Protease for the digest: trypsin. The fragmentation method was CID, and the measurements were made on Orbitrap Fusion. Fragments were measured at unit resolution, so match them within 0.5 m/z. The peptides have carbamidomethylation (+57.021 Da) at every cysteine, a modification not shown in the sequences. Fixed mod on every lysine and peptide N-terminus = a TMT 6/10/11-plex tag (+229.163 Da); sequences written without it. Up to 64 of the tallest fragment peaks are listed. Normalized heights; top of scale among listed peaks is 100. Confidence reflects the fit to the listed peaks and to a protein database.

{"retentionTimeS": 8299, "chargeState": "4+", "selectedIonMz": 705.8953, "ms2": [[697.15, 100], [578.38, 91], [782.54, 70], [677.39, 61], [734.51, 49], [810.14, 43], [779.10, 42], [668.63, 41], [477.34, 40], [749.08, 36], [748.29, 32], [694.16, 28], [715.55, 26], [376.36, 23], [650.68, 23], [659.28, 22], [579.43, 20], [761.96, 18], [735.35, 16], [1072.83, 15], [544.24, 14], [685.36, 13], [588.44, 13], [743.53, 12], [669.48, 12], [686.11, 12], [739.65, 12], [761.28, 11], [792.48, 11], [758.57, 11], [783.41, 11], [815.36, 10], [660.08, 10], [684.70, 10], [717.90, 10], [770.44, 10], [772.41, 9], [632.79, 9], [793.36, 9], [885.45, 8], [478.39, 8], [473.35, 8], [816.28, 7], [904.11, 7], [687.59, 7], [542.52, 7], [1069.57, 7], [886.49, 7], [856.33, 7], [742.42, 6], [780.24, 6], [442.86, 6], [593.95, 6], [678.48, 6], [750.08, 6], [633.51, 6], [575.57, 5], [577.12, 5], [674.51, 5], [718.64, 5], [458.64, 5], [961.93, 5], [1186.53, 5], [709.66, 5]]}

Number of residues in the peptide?
Residues: 20.

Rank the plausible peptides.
{"LDGAWLEGDLSVADKDVTTK": "secure"}

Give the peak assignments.
376.36 [y1]; 477.34 [y2]; 578.38 [y3]; 677.39 [y4]; 792.48 [y5]; 575.57 [y6^2]; 632.79 [y7^2]; 668.63 [y8^2]; 717.90 [y9^2]; 761.28 [y10^2]; 904.11 [y13^2]; 772.41 [b5]; 885.45 [b6]; 1186.53 [b9]; 650.68 [b10^2]; 694.16 [b11^2]; 743.53 [b12^2]; 779.10 [b13^2]; 1072.83 [b16^2]; 734.51 [b12-18^2]; 478.39 [y2 M+1]; 579.43 [y3 M+1]; 678.48 [y4 M+1]